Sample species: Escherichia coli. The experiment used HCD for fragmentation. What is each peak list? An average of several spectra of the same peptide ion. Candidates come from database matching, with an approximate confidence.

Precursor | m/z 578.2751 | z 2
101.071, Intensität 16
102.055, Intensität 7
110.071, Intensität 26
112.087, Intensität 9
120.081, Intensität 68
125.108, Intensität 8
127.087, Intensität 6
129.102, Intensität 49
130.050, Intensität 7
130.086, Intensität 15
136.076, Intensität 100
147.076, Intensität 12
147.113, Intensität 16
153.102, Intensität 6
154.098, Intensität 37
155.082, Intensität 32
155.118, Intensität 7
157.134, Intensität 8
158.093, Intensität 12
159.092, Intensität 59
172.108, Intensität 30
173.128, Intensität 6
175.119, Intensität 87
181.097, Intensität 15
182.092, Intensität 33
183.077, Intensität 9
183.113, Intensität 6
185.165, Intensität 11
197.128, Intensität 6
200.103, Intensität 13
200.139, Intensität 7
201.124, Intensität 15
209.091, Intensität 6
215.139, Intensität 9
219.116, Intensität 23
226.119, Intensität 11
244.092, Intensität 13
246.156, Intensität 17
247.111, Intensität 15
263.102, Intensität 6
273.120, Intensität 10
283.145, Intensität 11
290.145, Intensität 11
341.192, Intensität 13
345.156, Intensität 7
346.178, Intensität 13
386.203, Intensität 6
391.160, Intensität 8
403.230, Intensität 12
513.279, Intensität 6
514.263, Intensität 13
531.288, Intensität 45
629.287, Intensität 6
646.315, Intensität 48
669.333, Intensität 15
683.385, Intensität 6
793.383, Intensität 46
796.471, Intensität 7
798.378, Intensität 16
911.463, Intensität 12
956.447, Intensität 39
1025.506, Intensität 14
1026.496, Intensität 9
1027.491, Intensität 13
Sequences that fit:
  QAYFDQLDR 0.99
Mods: none | Formula: C51H74N14O17 | Matched intensity: 53% | Backbone bonds with an ion: 8 of 8 | Species: Escherichia coli
Fragment annotation: 101.071 a1, 112.087 imm R-NH3, 120.081 imm F, 136.076 imm Y, 158.093 y1-NH3, 172.108 a2, 175.119 y1, 182.092 b2-H2O, 183.077 b2-NH3, 200.103 b2, 244.092 internal-DQ, 263.102 internal-FD, 273.120 y2-NH3, 290.145 y2, 345.156 b3-H2O, 386.203 y3-NH3, 391.160 internal-FDQ, 403.230 y3, 513.279 y4-H2O, 531.288 y4, 629.287 y5-NH3, 646.315 y5, 793.383 y6, 956.447 y7, 1027.491 y8